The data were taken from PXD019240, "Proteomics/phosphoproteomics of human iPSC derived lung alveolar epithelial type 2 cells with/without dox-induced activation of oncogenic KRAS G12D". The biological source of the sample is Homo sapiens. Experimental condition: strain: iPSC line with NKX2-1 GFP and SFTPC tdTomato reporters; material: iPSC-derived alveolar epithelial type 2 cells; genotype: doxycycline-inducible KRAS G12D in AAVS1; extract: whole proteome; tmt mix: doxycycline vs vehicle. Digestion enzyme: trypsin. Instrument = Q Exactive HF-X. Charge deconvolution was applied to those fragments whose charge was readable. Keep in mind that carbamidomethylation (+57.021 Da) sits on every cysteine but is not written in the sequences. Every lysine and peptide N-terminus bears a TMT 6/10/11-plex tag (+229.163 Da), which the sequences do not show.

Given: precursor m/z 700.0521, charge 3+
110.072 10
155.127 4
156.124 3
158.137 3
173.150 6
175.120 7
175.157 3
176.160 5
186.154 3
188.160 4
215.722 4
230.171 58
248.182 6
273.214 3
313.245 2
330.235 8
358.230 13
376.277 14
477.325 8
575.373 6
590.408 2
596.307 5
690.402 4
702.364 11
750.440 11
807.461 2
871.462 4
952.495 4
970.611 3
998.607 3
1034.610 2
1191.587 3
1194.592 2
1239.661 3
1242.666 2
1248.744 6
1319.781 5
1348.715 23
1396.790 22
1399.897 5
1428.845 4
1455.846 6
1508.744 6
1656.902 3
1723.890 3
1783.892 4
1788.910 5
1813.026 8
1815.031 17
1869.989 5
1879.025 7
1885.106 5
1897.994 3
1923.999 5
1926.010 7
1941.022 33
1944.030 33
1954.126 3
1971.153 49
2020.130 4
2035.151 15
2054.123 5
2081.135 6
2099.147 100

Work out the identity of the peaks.
| m/z | ion |
|---|---|
| 230.171 | tag ion |
| 1348.715 | b8 |
| 1396.790 | y8 |
| 376.277 | y1 |
| 358.230 | b1 |
| 702.364 | b4 |
| 750.440 | y4 |
| 330.235 | a1 |
| 477.325 | y2 |
| 1508.744 | b9 |
| 952.495 | y6 |
| 1723.890 | y11-NH3 |
| 590.408 | y3 |

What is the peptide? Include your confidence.
QQTDKSSDCITK (99%)

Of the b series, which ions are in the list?
b1, b4, b8 and b9.